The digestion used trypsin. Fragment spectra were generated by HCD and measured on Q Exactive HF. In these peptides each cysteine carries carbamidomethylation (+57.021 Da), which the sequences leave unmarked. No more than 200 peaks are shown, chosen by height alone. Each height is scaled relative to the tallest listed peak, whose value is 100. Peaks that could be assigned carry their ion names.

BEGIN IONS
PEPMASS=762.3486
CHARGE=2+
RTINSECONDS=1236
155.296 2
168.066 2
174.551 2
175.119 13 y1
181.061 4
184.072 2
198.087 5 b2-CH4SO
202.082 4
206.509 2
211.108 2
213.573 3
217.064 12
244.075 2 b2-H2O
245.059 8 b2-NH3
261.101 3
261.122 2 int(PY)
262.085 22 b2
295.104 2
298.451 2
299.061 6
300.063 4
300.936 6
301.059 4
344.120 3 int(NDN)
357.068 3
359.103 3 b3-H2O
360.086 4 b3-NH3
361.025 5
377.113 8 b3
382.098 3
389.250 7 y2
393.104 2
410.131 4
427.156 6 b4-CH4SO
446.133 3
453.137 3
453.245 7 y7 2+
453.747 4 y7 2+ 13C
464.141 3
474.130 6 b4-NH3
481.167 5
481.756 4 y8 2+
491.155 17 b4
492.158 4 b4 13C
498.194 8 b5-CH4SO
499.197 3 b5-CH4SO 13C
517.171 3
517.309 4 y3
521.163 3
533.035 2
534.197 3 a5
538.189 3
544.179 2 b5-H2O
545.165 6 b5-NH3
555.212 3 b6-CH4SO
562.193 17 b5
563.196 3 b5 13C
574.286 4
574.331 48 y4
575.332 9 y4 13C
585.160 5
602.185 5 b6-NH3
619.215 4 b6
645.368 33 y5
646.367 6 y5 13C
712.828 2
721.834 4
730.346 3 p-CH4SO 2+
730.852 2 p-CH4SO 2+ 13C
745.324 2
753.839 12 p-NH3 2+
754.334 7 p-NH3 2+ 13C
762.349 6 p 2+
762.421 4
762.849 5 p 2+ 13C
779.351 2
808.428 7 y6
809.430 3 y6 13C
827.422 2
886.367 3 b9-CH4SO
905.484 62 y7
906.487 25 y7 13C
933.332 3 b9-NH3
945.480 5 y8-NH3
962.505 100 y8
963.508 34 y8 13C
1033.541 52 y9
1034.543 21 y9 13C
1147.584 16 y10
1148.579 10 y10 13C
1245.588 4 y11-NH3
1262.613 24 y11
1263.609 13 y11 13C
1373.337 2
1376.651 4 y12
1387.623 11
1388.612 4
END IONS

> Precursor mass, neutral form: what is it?
The calculation (m/z − 1.00728) × 2 returns 1522.683 Da.

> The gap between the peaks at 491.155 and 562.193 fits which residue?
Spacing 71.038 -> alanine (A), residue mass 71.037.

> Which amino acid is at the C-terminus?
The residue is arginine (R).

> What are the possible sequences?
{"M[Oxidation]NDNAGPYAGQK[hydroxyisobutyryl]R": "90%"}

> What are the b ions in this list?
b2, b3, b4, b5 and b6.

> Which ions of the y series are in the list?
y1, y2, y3, y4, y5, y6, y7, y8, y9, y10, y11 and y12.